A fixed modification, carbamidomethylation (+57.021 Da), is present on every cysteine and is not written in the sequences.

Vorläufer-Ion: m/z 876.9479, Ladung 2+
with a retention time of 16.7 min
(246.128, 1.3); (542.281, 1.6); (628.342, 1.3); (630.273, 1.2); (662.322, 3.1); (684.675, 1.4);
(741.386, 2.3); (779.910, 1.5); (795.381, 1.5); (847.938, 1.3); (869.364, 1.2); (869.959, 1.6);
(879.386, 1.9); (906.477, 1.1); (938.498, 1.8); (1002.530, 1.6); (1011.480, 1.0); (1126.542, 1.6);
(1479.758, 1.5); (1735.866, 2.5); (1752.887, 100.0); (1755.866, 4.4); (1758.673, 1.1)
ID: CLPVCGKPVNPVEQR 90%
Formula: C74H125N23O22S2; Calculated mass: 1751.8811 Da; Precursor mass error: +0.1 ppm; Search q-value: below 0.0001; From protein: Complement C1r subcomponent (C1R, P00736); Residues: 447-461; Species: Homo sapiens; Measured neutral mass: 1751.881 Da; Order not fixed by the main ion series: C1-L2, P3-C5, G6-K7, P8-N10, P11-R15
Matched peaks: 1752.887 [p], 938.498 [y8], 1479.758 [y13], 628.342 [y5], 246.128 [a2], 630.273 [b5]

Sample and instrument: Sample organism: Homo sapiens. Proteins were digested with trypsin. The instrument in this experiment was maXis.